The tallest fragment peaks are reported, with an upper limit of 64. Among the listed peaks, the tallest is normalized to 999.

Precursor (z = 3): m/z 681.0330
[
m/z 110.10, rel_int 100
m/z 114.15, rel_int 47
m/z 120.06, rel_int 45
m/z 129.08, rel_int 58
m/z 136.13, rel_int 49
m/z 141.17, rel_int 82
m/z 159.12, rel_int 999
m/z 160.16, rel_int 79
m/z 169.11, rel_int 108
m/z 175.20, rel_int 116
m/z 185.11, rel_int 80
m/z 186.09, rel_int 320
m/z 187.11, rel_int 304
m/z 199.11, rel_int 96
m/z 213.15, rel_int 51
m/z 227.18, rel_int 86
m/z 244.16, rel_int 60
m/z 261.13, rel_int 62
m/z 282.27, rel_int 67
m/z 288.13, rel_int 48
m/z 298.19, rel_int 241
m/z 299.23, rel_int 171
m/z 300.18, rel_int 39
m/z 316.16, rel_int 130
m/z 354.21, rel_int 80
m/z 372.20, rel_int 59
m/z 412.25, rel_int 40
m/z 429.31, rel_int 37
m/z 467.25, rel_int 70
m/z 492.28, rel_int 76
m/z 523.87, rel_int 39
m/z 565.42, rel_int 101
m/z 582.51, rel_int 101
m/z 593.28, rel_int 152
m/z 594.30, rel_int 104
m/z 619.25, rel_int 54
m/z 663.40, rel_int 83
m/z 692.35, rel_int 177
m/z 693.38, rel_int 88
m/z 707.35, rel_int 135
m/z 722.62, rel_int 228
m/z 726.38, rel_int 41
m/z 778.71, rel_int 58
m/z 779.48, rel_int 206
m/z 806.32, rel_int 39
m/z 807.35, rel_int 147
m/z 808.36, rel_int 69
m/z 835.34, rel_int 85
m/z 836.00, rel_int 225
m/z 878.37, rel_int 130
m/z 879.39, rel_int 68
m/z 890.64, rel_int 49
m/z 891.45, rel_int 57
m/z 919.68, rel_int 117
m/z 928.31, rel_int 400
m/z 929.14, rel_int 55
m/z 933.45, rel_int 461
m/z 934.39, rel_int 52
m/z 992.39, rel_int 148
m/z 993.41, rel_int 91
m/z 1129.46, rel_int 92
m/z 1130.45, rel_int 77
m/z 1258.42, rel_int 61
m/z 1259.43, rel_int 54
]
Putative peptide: SVGQLLK(cam)EHNADVTGFIR 0.70
Assignments:
- 175.20: y(1)
- 288.13: y(2)
- 492.28: y(4)
- 593.28: y(5)
- 692.35: y(6)
- 807.35: y(7)
- 878.37: y(8)
- 992.39: y(9)
- 1129.46: y(10)
- 565.42: y(10)++
- 1258.42: y(11)
- 722.62: y(12)++
- 835.34: y(14)++
- 928.31: y(16)++
- 244.16: b(3)
- 372.20: b(4)
- 582.51: b(10)++
- 169.11: b(2)-H2O
- 354.21: b(4)-H2O
- 467.25: b(5)-H2O
- 159.12: a(2)
- 110.10: Imm-H
- 120.06: Imm-F
- 693.38: y(6) isotope
- 808.36: y(7) isotope
- 879.39: y(8) isotope
- 993.41: y(9) isotope
- 1130.45: y(10) isotope
- 1259.43: y(11) isotope

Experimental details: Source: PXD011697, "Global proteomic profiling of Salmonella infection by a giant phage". The sample analysed here came from Salmonella phage SPN3US. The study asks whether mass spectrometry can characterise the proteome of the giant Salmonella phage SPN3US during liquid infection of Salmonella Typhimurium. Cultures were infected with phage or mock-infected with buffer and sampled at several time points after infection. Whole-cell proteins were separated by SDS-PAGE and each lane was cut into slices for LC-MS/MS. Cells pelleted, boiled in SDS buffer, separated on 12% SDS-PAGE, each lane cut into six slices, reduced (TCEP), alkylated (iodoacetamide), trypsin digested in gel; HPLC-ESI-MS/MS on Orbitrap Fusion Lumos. Sample conditions: material: cells; medium: M9CA medium with glucose. The digest was prepared with trypsin. Spectra were acquired on Orbitrap Fusion Lumos. Fragment m/z values are accurate only to about 0.5.